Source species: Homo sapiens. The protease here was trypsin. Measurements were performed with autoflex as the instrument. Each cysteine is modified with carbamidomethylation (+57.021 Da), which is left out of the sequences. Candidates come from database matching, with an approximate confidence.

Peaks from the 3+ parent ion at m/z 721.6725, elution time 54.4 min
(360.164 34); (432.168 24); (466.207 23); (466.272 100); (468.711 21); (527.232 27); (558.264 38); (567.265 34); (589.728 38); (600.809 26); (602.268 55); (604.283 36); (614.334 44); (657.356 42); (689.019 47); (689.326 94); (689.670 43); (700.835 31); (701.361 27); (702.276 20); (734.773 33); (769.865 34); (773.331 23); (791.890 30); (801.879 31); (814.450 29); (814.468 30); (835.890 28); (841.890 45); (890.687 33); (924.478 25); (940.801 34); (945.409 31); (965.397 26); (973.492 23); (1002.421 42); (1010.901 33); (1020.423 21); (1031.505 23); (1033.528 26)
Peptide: EAEKS(ph)PQLGLGCLSFPPPR - probable
Molecular formula: C92H148N25O31PS
Mass error: -12.7 ppm
Bonds covered: 6 of 18
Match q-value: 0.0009
Taxon: Homo sapiens
Residues the ladder does not order: E1-Q7, C12-F15, P16-R19
Labelled peaks:
466.272,y4
689.019,parent-H3PO4^3+
657.356,y12^2+
1002.421,b9-H2O
558.264,b10-H2O^2+
567.265,b10^2+
945.409,b8-H2O
600.809,y11^2+
973.492,y8
1020.423,b9